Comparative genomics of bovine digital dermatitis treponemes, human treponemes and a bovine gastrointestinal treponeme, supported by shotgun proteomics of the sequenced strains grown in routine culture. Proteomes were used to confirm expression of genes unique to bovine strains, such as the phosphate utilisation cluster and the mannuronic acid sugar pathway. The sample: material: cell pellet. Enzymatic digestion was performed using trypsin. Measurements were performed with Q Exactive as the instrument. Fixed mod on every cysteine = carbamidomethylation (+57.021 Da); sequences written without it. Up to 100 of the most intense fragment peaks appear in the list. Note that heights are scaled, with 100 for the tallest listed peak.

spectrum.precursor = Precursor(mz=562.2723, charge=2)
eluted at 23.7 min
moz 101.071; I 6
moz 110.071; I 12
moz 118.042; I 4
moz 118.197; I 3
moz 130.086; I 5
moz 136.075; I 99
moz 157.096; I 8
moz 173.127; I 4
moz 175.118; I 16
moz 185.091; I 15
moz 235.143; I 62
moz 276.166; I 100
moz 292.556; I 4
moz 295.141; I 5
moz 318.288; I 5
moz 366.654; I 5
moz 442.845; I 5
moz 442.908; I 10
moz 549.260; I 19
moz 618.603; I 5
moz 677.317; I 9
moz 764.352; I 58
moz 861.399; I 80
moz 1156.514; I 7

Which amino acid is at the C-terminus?
Residue: arginine (R).

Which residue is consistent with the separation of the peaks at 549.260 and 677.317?
Gap 128.057: glutamine (Q), residue mass 128.059.

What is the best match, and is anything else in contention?
YVPSQTGDTR [99%]

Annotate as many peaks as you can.
imm Q at 101.071, imm Y at 136.075, int. PS-CO at 157.096, y1 at 175.118, int. PS at 185.091, a2 at 235.143, y2 at 276.166, y5 at 549.260, y6 at 677.317, y7 at 764.352, y8 at 861.399

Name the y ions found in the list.
y1, y2, y5, y6, y7 and y8.